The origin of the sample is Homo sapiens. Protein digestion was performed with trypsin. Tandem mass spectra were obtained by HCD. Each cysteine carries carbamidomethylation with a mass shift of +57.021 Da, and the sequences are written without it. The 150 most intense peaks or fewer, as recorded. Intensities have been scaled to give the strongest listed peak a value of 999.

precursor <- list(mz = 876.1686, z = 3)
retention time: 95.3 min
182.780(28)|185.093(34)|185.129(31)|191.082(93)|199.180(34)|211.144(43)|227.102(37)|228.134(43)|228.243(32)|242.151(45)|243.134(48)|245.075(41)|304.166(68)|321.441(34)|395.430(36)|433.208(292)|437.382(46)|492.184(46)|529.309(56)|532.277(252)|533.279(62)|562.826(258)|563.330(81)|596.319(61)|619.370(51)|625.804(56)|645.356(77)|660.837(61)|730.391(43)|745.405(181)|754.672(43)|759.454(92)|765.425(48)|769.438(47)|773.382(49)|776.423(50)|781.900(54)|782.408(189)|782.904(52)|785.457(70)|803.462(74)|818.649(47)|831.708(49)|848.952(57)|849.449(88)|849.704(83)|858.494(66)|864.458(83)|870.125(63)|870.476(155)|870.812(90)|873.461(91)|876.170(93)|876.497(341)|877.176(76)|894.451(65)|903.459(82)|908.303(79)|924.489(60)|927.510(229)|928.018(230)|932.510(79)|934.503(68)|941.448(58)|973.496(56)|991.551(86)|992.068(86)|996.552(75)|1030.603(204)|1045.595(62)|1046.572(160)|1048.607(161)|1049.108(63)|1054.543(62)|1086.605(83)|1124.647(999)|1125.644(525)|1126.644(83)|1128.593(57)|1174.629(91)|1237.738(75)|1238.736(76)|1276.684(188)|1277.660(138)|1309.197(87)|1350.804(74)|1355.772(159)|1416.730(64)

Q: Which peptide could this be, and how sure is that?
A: (carb)-FLEVIKPFCVILPEIQKPERK
Confidence: 99%

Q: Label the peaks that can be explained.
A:
191.082,b1
211.144,int(LP)
227.102,int(PE)
242.151,int(IQ)
243.134,int(LE)
304.166,b2
433.208,b3
529.309,y4
532.277,b4
533.279,b4 13C
562.826,y9²⁺
563.330,y9²⁺ 13C
619.370,y10²⁺
645.356,b5
730.391,int(PFCVIL)
785.457,y6
870.476,prec-NH3³⁺
870.812,prec-NH3³⁺ 13C
876.170,prec³⁺
927.510,y15²⁺
928.018,y15²⁺ 13C
991.551,y16²⁺
1124.647,y9
1125.644,y9 13C
1126.644,y9 13C2
1237.738,y10
1238.736,y10 13C
1276.684,b10
1350.804,y11

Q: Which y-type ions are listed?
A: y4, y6, y9, y10, y11, y15 and y16.